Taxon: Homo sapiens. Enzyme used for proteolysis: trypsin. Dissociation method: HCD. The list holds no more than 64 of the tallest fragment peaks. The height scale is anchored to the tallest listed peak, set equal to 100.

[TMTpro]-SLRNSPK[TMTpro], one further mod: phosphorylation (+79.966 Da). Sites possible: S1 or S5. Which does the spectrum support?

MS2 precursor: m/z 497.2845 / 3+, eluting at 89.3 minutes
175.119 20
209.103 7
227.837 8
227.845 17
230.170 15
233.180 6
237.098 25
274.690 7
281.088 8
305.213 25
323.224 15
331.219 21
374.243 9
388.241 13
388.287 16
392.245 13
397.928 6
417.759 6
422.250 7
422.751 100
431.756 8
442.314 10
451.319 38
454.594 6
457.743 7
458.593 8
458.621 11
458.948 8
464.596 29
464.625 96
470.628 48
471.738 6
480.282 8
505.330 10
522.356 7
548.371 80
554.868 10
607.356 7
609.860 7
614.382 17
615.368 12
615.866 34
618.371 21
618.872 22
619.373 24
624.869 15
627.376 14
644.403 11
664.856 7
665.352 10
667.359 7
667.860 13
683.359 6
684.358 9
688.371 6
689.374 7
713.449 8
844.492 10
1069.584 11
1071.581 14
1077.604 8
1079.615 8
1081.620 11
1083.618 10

b3++ at 331.219, b4++ at 388.241 and b1 at 392.245 can be matched with the modification on S5, but not with it on S1. Site = S5; peptide = [TMTpro]-SLRNS[Phospho]PK[TMTpro].

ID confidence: very strong, 99%
Fragment ions: 274.690 is y2++, 305.213 is whole tag, 331.219 is b3++, 388.241 is b4++, 392.245 is b1, 422.751 is b5-H3PO4++, 451.319 is y1, 464.625 is p-H3PO4+++, 471.738 is b5++, 505.330 is b2, 548.371 is y2, 644.403 is b3-NH3, 844.492 is b5-H3PO4